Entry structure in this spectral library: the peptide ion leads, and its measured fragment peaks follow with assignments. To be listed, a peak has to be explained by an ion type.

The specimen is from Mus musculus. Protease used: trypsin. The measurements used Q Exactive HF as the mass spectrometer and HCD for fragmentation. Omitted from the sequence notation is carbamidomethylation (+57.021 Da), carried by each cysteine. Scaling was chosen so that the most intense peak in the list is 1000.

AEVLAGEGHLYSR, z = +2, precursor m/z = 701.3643
201.087 ... 1000 b2
989.482 ... 719 y9
918.445 ... 614 y8
300.156 ... 499 b3
173.092 ... 313 a2
1102.565 ... 311 y10
732.380 ... 301 y6
175.119 ... 129 y1
425.215 ... 124 y3
185.165 ... 122 internal VL-CO
538.300 ... 120 y4
136.076 ... 109 Imm-Y
213.160 ... 93 internal VL
861.422 ... 92 y7
675.358 ... 83 y5
262.151 ... 78 y2
1201.634 ... 75 y11
495.243 ... 70 y9²⁺
110.072 ... 62 Imm-H
413.240 ... 54 b4
371.193 ... 47 internal LAGE
272.160 ... 46 a3
385.245 ... 42 a4
185.129 ... 40 internal LA
229.119 ... 35 internal EV
308.172 ... 35 internal GHL
972.455 ... 34 y9-NH3
971.471 ... 32 y9-H2O
201.124 ... 31 internal EV-CO
284.197 ... 31 internal VLA
459.726 ... 29 y8²⁺
282.145 ... 29 b3-H2O
195.088 ... 29 internal GH
901.423 ... 28 y8-NH3
157.134 ... 28 internal LA-CO
551.787 ... 28 y10²⁺
324.192 ... 28 internal EVL-H2O
381.152 ... 27 internal GEGH
158.093 ... 25 y1-NH3
258.109 ... 25 internal AGE
1085.546 ... 22 y10-NH3
900.437 ... 21 y8-H2O
245.125 ... 19 y2-NH3
167.093 ... 19 internal GH-CO
187.072 ... 18 internal GE
715.357 ... 18 y6-NH3
836.430 ... 17 a9
242.150 ... 16 internal LAG
324.131 ... 15 internal EGH
1084.553 ... 15 y10-H2O
129.066 ... 14 internal AG
864.420 ... 13 b9
342.202 ... 13 internal EVL
Reliability: 0.99

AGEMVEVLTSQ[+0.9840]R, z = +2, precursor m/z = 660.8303
833.438 ... 1000 y7
258.109 ... 639 b3
932.507 ... 604 y8
704.395 ... 542 y6
175.119 ... 414 y1
605.327 ... 396 y5
129.066 ... 389 b2
492.243 ... 362 y4
1063.548 ... 190 y9
815.429 ... 156 y7-H2O
318.112 ... 127 internal GEM
391.195 ... 121 y3
389.149 ... 119 b4
230.114 ... 87 a3
158.093 ... 85 y1-NH3
Reliability: 0.98

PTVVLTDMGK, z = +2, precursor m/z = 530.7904
181.097 ... 1000 b2-H2O
129.102 ... 975 y1-H2O
171.113 ... 753 a2
335.175 ... 703 y3
199.108 ... 579 b2
551.250 ... 564 y5
204.134 ... 518 y2
664.335 ... 477 y6
147.113 ... 468 y1
763.403 ... 429 y7
280.166 ... 417 b3-H2O
130.087 ... 400 y1-NH3
450.202 ... 327 y4
298.176 ... 290 b3
862.474 ... 278 y8
186.124 ... 234 y2-H2O
300.192 ... 219 internal TVV
963.520 ... 211 y9
330.166 ... 191 internal LTD
312.156 ... 134 internal LTD-H2O
397.244 ... 127 b4
429.234 ... 84 internal VLTD
533.239 ... 81 y5-H2O
369.250 ... 79 a4
646.323 ... 66 y6-H2O
348.122 ... 57 internal TDM
413.276 ... 55 internal TVVL
Reliability: 0.99